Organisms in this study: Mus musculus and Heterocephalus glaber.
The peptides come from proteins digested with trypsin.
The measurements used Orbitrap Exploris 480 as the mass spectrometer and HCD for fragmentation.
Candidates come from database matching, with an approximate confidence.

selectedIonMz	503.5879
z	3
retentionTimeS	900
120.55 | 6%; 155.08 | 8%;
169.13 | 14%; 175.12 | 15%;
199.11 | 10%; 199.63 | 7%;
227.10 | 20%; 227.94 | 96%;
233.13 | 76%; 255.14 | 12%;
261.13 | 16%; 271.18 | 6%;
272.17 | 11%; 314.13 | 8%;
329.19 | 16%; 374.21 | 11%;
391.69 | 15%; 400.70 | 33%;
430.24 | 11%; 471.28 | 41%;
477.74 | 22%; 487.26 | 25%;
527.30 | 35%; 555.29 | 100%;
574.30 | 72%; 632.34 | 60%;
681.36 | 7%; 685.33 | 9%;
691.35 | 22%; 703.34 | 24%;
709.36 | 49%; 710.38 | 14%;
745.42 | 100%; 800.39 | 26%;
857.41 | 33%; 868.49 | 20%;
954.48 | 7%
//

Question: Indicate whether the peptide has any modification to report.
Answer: No, none.

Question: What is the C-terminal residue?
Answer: Arginine, written R.

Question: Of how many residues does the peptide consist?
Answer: 15 residues long.

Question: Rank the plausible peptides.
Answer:
1. RATPEPGPESGSAPR	0.99

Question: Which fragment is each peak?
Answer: int PG 155.08, y1 175.12, int TP 199.11, int PE 227.10, y2-NH3 255.14, y2 272.17, int PES 314.13, b3 329.19, y8-H2O(2+) 391.69, y8(2+) 400.70, y4 430.24, y10(2+) 477.74, y5 487.26, a5 527.30, b5 555.29, y6 574.30, y7-H2O 685.33, b7-H2O 691.35, y7 703.34, b7 709.36, y8 800.39, y9 857.41, y10 954.48

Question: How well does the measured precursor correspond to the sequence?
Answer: The error is +2.6 ppm, given a calculated m/z of 503.5866.